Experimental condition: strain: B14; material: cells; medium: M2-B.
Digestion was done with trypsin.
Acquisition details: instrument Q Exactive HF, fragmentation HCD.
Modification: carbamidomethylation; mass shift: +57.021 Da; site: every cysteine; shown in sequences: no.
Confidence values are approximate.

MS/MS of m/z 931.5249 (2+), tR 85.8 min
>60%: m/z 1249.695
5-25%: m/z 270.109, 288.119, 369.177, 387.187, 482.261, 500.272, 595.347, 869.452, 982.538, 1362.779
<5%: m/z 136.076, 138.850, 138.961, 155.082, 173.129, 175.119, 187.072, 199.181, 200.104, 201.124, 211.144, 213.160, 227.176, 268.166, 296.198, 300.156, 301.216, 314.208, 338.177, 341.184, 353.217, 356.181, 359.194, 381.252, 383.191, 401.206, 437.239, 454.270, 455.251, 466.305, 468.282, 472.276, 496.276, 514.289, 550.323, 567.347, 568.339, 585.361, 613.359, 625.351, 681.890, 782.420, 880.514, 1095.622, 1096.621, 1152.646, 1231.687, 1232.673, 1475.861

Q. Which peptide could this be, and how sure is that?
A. GETVLLPGIISPSFIYR
Confidence: confident

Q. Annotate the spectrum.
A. 175.12: y1, 782.42: y6, 869.45: y7, 982.54: y8, 1095.62: y9, 1152.65: y10, 1249.70: y11, 625.35: y11 2+, 1362.78: y12, 681.89: y12 2+, 1475.86: y13, 187.07: b2, 288.12: b3, 387.19: b4, 500.27: b5, 613.36: b6, 880.51: b9, 1231.69: y11-H2O, 1232.67: y11-NH3, 270.11: b3-H2O, 369.18: b4-H2O, 482.26: b5-H2O, 595.35: b6-H2O, 359.19: a4, 472.28: a5, 585.36: a6, 155.08: internal-PG, 173.13: internal-TV-CO, 199.18: internal-LL-CO, 201.12: internal-TV, 211.14: internal-LP, 213.16: internal-VL, 227.18: internal-LL, 268.17: internal-LPG, 296.20: internal-TVL-H2O, 314.21: internal-TVL, 381.25: internal-LLPG, 468.28: internal-PGIIS, 136.08: Y immonium, 1096.62: y9 iso1

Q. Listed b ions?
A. b2, b3, b4, b5, b6 and b9.

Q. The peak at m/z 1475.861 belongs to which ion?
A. What appears at m/z 1475.861 is y13, namely the last 13 residues (LLPGIISPSFIYR), charge 1+.